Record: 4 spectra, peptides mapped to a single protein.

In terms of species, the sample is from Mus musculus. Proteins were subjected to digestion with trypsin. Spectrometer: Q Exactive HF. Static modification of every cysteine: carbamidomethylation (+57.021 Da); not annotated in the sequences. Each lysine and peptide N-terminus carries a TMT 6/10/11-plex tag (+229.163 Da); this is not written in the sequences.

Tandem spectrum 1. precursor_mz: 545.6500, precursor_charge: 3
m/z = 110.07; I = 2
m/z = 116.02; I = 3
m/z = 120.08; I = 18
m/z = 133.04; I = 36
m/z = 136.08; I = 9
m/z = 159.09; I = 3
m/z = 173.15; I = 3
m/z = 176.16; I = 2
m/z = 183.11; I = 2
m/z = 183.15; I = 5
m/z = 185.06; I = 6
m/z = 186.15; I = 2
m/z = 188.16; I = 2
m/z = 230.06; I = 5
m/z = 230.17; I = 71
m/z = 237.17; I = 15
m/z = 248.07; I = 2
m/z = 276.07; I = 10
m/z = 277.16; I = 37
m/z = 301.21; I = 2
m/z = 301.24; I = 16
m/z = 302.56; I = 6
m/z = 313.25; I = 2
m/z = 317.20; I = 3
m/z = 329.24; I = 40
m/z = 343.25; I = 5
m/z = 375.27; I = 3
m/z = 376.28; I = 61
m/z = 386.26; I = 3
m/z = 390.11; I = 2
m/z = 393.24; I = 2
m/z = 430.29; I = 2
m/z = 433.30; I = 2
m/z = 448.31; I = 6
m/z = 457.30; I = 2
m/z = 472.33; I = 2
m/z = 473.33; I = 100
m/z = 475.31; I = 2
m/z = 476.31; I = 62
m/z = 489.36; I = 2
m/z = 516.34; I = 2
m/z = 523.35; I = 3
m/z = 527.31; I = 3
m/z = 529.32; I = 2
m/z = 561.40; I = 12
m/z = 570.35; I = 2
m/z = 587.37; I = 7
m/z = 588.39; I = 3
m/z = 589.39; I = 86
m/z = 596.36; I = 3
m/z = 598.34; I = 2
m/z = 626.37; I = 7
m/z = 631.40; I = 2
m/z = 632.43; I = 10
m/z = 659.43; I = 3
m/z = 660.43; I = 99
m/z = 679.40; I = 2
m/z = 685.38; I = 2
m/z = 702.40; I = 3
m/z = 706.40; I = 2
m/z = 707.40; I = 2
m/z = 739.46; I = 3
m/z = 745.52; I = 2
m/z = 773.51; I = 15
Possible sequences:
#1 VFLALCDNPK (confidence 99%)
Fragment matches: 120.08 [F immonium], 133.04 [C(cam) immonium], 230.17 [intact tag], 237.17 [y2++], 248.07 [int(CD-CO)], 276.07 [int(CD)], 301.24 [a1], 329.24 [b1], 376.28 [y1], 390.11 [int(CDN)], 448.31 [a2], 473.33 [y2], 476.31 [b2], 561.40 [a3], 570.35 [y3-NH3], 587.37 [y3], 589.39 [b3], 632.43 [a4], 660.43 [b4], 685.38 [y4-NH3], 702.40 [y4], 745.52 [a5], 773.51 [b5]

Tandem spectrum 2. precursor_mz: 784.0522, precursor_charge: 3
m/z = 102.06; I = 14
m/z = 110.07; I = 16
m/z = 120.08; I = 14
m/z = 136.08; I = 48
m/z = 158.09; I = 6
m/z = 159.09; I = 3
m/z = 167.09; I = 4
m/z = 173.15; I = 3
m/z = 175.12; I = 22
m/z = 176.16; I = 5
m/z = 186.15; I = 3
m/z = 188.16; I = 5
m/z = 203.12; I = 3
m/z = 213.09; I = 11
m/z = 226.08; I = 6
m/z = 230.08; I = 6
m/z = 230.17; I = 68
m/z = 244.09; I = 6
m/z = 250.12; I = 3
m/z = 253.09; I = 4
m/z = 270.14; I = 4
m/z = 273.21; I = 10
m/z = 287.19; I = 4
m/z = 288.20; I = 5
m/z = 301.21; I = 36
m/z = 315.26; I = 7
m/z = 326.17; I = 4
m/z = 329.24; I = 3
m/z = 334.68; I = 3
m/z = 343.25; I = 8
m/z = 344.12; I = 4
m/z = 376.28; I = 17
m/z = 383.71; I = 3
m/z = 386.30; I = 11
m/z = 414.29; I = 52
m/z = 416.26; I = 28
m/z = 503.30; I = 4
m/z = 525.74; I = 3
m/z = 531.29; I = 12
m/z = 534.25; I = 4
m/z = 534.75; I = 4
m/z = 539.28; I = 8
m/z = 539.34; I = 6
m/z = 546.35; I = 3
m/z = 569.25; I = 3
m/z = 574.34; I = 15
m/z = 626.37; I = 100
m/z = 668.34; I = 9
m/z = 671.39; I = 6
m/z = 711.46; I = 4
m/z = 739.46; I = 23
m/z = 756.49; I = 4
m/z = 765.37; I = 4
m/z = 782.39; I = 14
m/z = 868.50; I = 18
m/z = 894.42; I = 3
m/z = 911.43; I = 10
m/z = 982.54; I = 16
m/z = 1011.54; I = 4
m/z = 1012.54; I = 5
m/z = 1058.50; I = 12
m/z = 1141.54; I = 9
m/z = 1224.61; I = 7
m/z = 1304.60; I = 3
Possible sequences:
#1 ALPDIENYM(ox)FENHDQLR (confidence 99%)
Fragment matches: 102.06 [E immonium], 110.07 [H immonium], 120.08 [F immonium], 136.08 [Y immonium], 158.09 [y1-NH3], 175.12 [y1], 213.09 [int(PD)], 226.08 [int(EN-H2O)], 230.17 [intact tag], 244.09 [int(EN)], 253.09 [int(HD)], 273.21 [a1], 288.20 [y2], 301.21 [b1], 326.17 [int(LPD)], 334.68 [y5++], 386.30 [a2], 414.29 [b2], 416.26 [y3], 531.29 [y4], 626.37 [b4], 668.34 [y5], 711.46 [a5], 739.46 [b5], 765.37 [y6-NH3], 782.39 [y6], 868.50 [b6], 911.43 [y7], 982.54 [b7], 1058.50 [y8], 1141.54 [y9-CH4SO], 1304.60 [y10-CH4SO]

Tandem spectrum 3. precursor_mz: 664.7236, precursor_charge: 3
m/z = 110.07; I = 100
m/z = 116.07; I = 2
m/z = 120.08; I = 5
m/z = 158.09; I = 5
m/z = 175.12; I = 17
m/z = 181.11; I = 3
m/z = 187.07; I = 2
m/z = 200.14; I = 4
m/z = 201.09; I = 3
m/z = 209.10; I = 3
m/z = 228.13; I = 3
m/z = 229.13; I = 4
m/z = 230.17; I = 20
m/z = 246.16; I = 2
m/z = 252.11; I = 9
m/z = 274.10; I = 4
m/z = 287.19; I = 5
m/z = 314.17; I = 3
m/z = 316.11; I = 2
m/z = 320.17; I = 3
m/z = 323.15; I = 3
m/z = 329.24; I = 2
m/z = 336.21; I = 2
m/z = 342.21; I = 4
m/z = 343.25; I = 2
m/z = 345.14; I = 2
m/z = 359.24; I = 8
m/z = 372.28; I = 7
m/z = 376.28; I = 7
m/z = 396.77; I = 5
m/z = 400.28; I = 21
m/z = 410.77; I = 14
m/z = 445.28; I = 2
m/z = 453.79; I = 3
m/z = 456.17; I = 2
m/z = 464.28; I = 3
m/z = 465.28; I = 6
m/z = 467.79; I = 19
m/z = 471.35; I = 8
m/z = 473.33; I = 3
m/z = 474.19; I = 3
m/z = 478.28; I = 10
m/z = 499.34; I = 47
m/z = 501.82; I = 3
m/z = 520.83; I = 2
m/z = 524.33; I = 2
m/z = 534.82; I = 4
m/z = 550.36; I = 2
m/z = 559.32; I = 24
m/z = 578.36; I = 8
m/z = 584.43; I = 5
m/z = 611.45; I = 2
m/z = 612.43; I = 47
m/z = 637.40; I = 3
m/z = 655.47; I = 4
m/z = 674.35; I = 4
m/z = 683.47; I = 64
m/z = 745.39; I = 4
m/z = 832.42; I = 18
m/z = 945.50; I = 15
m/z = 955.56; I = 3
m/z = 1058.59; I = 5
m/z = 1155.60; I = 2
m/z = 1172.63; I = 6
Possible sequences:
#1 GLVIAHNLLSADAELAR (confidence 99%)
Fragment matches: 110.07 [H immonium], 158.09 [y1-NH3], 175.12 [y1], 181.11 [int(AH-CO)], 187.07 [int(AD)], 200.14 [int(NL-CO)], 201.09 [int(AE)], 209.10 [int(AH)], 228.13 [int(NL)], 229.13 [y2-NH3], 230.17 [intact tag], 246.16 [y2], 252.11 [int(HN)], 274.10 [int(SAD)], 287.19 [b1], 314.17 [int(AEL)], 316.11 [int(DAE)], 323.15 [int(AHN)], 342.21 [y3-NH3], 345.14 [int(SADA)], 359.24 [y3], 372.28 [a2], 400.28 [b2], 410.77 [b6++], 467.79 [b7++], 471.35 [a3], 478.28 [int(HNLL)], 499.34 [b3], 524.33 [b8++], 559.32 [y5], 584.43 [a4], 612.43 [b4], 655.47 [a5], 674.35 [y6], 683.47 [b5], 745.39 [y7], 832.42 [y8], 945.50 [y9], 1058.59 [y10], 1155.60 [y11-NH3], 1172.63 [y11]

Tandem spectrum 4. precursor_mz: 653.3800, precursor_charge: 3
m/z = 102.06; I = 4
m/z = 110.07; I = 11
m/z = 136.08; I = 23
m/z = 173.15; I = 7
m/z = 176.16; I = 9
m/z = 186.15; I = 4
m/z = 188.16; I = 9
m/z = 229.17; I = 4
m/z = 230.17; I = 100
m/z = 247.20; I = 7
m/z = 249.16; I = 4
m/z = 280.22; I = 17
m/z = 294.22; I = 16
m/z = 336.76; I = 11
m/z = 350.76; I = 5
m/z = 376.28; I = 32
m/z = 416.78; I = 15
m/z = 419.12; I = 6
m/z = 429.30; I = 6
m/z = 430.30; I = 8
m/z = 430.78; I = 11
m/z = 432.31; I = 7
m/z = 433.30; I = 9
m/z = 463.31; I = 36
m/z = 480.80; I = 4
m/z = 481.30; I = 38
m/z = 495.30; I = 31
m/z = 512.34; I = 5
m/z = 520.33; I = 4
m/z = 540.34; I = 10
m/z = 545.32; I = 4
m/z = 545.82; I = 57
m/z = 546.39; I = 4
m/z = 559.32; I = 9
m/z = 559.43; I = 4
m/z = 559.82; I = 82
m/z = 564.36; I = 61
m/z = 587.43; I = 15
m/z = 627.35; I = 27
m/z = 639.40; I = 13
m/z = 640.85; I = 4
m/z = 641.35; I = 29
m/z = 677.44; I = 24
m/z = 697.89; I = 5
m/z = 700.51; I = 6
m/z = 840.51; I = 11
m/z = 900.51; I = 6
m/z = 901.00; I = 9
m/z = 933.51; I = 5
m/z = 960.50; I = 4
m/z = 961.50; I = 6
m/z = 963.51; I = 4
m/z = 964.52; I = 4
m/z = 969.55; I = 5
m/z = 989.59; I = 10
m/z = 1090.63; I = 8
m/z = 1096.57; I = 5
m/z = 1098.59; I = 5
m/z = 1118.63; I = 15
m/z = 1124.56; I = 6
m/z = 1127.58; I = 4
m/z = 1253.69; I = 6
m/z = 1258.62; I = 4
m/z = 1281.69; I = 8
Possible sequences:
#1 KICEEYITSK (confidence 99%)
Fragment matches: 102.06 [E immonium], 136.08 [Y immonium], 230.17 [intact tag], 294.22 [b1++], 350.76 [b2++], 376.28 [y1], 419.12 [int(CEE)], 430.78 [b3++], 463.31 [y2], 495.30 [b4++], 559.43 [a1], 559.82 [b5++], 564.36 [y3], 587.43 [b1], 641.35 [b6++], 677.44 [y4], 697.89 [b7++], 700.51 [b2], 840.51 [y5], 969.55 [y6], 989.59 [b4], 1090.63 [a5], 1098.59 [y7], 1118.63 [b5], 1253.69 [a6], 1258.62 [y8], 1281.69 [b6]

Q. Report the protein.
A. Protein unc-45 homolog B (Unc45b, Q8CGY6).

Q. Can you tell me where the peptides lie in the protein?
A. KICEEYITSK (377-386), VFLALCDNPK (656-665), ALPDIENYMFENHDQLR (762-778), GLVIAHNLLSADAELAR (868-884).

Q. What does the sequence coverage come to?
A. The sequence coverage is 54 of 931 residues, equal to 6%.